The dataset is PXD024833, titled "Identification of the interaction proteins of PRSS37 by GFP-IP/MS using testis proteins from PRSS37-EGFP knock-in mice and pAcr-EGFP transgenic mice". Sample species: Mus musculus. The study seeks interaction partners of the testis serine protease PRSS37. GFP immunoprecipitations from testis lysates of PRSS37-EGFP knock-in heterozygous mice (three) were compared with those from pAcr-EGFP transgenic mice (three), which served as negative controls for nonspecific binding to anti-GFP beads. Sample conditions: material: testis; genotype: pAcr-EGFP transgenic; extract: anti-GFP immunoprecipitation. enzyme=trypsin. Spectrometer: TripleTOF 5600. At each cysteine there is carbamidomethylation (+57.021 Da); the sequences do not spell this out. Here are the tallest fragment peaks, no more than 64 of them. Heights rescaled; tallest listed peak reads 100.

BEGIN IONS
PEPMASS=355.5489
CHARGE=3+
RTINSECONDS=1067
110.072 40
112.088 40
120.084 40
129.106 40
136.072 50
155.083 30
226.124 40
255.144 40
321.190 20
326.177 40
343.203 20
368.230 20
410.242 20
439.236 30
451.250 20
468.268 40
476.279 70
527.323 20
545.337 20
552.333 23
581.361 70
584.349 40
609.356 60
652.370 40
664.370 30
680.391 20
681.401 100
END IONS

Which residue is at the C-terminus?
That is arginine (R).

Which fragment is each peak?
343.20 y3 +APR, 527.32 y5 +AL, 584.35 y6 +G, 681.40 y7 +P, 476.28 y10²⁺ +GGR, 609.36 b7, 255.14 y2-NH3, 326.18 y3-NH3, 664.37 y7-NH3, 155.08 int. PG, 112.09 immonium R-NH3

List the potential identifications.
LGGRPGALAPR
Estimated probability: 0.99

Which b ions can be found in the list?
b7.

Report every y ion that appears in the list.
y3, y5, y6, y7 and y10.

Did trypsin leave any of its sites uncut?
No site was missed.